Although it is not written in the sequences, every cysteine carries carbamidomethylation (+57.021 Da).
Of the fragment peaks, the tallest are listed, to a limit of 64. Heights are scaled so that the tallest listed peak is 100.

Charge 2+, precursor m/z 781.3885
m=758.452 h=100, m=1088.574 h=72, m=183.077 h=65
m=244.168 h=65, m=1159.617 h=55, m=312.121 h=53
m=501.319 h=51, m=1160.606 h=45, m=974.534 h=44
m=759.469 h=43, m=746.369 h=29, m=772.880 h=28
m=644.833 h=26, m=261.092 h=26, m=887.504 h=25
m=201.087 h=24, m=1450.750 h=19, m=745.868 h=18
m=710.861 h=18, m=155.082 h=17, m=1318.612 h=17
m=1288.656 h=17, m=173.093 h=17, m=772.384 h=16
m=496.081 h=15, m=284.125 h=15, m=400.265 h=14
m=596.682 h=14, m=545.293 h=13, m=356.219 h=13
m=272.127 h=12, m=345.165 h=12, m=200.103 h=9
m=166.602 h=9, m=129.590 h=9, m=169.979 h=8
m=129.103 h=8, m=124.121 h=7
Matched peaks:
ion	m/z
y1-H2O	129.103
internal EA-CO	173.093
internal EA-H2O	183.077
internal EA	201.087
y2	244.168
internal ME	261.092
y3	400.265
y4	501.319
y12^2	644.833
y14^2	745.868
y14^2+i	746.369
y7	758.452
precursor-H2O^2	772.384
precursor-NH3^2	772.880
y8	887.504
y9	974.534
y10	1088.574
y11	1159.617
y12	1288.656
b13	1318.612
Interpretation: AAMEANSEGSLTRPK [0.99]
PTMs: none
Molecular formula: C63H108N20O24S
Calculated monoisotopic mass: 1560.7566 Da
Precursor error: +3.7 ppm
Bonds covered: 10 of 14
Residues whose order the peaks leave open: A2-M3, G9-L11, P14-K15

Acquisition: Sampled organism(s): Homo sapiens. Method used for fragmentation: HCD.